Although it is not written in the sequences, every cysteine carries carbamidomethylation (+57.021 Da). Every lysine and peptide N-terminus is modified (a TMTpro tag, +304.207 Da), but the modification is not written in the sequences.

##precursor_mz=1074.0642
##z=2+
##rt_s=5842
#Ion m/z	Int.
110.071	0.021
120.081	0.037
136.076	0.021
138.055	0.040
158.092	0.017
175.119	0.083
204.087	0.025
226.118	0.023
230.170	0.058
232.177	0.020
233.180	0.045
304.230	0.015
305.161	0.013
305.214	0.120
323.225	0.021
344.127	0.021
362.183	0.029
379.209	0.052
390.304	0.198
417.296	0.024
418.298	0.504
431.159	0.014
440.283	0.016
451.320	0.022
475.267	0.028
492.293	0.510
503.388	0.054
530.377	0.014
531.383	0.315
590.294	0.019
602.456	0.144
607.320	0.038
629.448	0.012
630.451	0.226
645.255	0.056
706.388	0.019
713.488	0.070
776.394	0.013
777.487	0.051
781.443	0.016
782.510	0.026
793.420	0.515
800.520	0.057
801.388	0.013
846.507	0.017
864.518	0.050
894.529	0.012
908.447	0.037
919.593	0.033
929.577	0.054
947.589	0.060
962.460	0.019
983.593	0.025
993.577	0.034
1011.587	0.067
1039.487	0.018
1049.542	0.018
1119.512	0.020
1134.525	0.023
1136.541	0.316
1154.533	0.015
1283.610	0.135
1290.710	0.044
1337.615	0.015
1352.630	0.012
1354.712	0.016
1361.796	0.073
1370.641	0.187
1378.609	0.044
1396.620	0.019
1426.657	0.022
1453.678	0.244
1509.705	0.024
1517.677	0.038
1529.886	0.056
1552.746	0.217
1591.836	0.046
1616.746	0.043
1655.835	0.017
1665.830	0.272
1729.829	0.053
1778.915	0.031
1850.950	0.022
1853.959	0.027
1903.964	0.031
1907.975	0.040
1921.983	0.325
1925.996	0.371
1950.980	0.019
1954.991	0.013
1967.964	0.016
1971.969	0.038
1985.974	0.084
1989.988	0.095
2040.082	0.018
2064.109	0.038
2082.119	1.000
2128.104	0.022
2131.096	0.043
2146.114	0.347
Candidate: IIVM(ox)SFPMDSVDIGFR 0.99
Modifications: oxidation on M4
Formula: C91[13C]7H156N20[15N]2O27S2
Calculated monoisotopic mass: 2146.1127 Da
Intensity explained: 60%
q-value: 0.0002
Source protein: Auxilin (Dnajc6, A0A8I6AMT9)
Position in protein: 128-143
Taxon: Rattus norvegicus
Order taken from the database: G14-F15
Assignments: 175.119: y1, 379.209: y3, 492.293: y4, 607.320: y5, 706.388: y6, 793.420: y7, 908.447: y8, 1039.487: y9, 1136.541: y10, 1283.610: y11, 1370.641: y12, 1517.677: y13, 1616.746: y14, 1729.829: y15, 418.298: b1, 531.383: b2, 630.451: b3, 777.487: b4, 864.518: b5, 1011.587: b6, 1354.712: b9, 1655.835: b12, 158.092: y1-NH3, 305.161: y2-NH3, 362.183: y3-NH3, 475.267: y4-NH3, 590.294: y5-NH3, 776.394: y7-NH3, 1119.512: y10-NH3, 1352.630: y12-H2O, 1453.678: y13-CH4SO, 1552.746: y14-CH4SO, 1665.830: y15-CH4SO, 713.488: b4-CH4SO, 800.520: b5-CH4SO, 846.507: b5-H2O, 947.589: b6-CH4SO, 993.577: b6-H2O, 1290.710: b9-CH4SO, 1591.836: b12-CH4SO, 1954.991: b15-H2O, 390.304: a1, 503.388: a2, 602.456: a3, 983.593: a6, 344.127: internal PMD, 431.159: internal PMDS, 645.255: internal PMDSVD, 120.081: imm. F, 305.214: whole tag

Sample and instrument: Sample from Rattus norvegicus. Conditions of this sample: material: hippocampus; time: aged (70 weeks old at start); tmt mix: ethanol gavage and water gavage rats; fraction: 12. The proteins were cleaved with trypsin. Acquisition instrument: Q Exactive HF.